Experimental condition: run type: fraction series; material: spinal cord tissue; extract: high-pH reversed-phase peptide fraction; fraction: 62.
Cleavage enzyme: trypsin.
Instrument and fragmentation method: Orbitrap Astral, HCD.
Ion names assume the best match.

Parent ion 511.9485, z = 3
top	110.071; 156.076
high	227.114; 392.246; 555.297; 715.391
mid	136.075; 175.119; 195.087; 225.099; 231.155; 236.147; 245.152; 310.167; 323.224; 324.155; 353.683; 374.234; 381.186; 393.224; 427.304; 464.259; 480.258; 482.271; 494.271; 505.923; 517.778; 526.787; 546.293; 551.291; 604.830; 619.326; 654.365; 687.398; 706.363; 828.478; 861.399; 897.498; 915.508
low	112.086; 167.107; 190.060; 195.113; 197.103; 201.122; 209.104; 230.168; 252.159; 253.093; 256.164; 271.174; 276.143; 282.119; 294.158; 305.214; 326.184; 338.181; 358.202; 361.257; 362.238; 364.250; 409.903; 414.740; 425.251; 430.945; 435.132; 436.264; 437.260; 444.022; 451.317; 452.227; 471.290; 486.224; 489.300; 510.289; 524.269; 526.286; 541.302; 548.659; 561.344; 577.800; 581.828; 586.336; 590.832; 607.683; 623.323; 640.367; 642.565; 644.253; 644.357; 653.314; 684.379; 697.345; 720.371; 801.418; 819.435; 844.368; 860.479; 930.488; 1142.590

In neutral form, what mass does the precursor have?
It is 1532.824 Da, since (m/z − 1.00728) × 3 gives that value.

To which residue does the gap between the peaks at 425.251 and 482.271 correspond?
Spacing 57.020 -> glycine (G), residue mass 57.021.

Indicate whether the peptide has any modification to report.
Yes. Modification entry: a TMTpro tag on the N-terminus.

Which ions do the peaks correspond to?
156.076 is y1, 227.114 is y2, 326.184 is y3, 425.251 is y4, 482.271 is y5, 619.326 is y6, 310.167 is y6(2+), 706.363 is y7, 353.683 is y7(2+), 819.435 is y8, 1142.590 is y11, 392.246 is b1, 489.300 is b2, 715.391 is b4, 828.478 is b5, 915.508 is b6, 526.787 is b7(2+), 555.297 is b8(2+), 604.830 is b9(2+), 654.365 is b10(2+), 209.104 is y2-H2O, 930.488 is y9-H2O, 471.290 is b2-H2O, 897.498 is b6-H2O, 517.778 is b7-H2O(2+), 546.293 is b8-H2O(2+), 364.250 is a1, 687.398 is a4, 195.087 is internal HG, 195.113 is internal PP, 197.103 is internal SH-CO, 201.122 is internal IS, 225.099 is internal SH, 256.164 is internal GVV, 282.119 is internal SHG, 294.158 is internal HGV, 324.155 is internal PPE, 338.181 is internal ISH, 381.186 is internal SHGV, 393.224 is internal HGVV, 524.269 is internal PPEIS, 110.071 is Imm-H, 305.214 is tag ion

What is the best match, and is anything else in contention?
[TMTpro]-SPPEISHGVVAH (prob. 99%)

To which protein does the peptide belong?
Complement factor H (CFH, P08603), residues 933 to 944.

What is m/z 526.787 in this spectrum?
m/z 526.787 is due to b7(2+), that is, the first 7 residues (SPPEISH), charge 2+.